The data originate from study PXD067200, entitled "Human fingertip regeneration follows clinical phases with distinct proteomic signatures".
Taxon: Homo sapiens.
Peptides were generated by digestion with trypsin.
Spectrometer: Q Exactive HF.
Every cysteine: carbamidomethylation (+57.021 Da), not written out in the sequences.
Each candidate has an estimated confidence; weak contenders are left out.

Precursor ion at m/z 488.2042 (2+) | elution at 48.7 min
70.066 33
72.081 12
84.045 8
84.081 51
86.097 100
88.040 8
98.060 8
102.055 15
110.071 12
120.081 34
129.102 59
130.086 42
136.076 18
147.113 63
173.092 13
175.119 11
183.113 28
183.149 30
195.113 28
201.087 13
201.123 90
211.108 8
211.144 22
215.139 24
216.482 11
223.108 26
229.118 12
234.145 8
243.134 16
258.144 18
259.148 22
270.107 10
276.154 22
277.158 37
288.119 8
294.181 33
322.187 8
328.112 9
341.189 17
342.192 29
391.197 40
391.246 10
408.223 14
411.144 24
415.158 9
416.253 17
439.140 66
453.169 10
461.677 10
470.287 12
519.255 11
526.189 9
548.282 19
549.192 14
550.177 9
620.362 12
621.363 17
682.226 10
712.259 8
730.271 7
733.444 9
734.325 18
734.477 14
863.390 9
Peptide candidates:
- DLGEENFK with an aluminium ion in place of three protons (+23.958 Da) (unlocalised) [fairly confident]
Source protein: Albumin (ALB, P02768)
Protein positions: 37-44
Protein's organism: Homo sapiens
Measured neutral mass: 974.394 Da
Interpreted peaks:
70.066 33 n/a
72.081 12 n/a
84.045 8 imm. E-H2O
84.081 51 imm. K-NH3
86.097 100 imm. L/I
88.040 8 a1
98.060 8 n/a
102.055 15 imm. E
110.071 12 n/a
120.081 34 imm. F
129.102 59 y1-H2O
130.086 42 y1-NH3
136.076 18 n/a
147.113 63 y1
173.092 13 n/a
175.119 11 n/a
183.113 28 n/a
183.149 30 n/a
195.113 28 n/a
201.087 13 n/a
201.123 90 a2
211.108 8 b2-H2O
211.144 22 n/a
215.139 24 n/a
216.482 11 n/a
223.108 26 n/a
229.118 12 b2
234.145 8 n/a
243.134 16 n/a
258.144 18 a3
259.148 22 n/a
270.107 10 n/a
276.154 22 n/a
277.158 37 n/a
288.119 8 n/a
294.181 33 y2
322.187 8 n/a
328.112 9 n/a
341.189 17 n/a
342.192 29 n/a
391.197 40 y3-NH3
391.246 10 n/a
408.223 14 y3
411.144 24 a4
415.158 9 n/a
416.253 17 n/a
439.140 66 b4
453.169 10 n/a
461.677 10 n/a
470.287 12 n/a
519.255 11 y4-H2O
526.189 9 n/a
548.282 19 n/a
549.192 14 n/a
550.177 9 b5-H2O
620.362 12 n/a
621.363 17 n/a
682.226 10 b6
712.259 8 n/a
730.271 7 n/a
733.444 9 n/a
734.325 18 n/a
734.477 14 n/a
863.390 9 n/a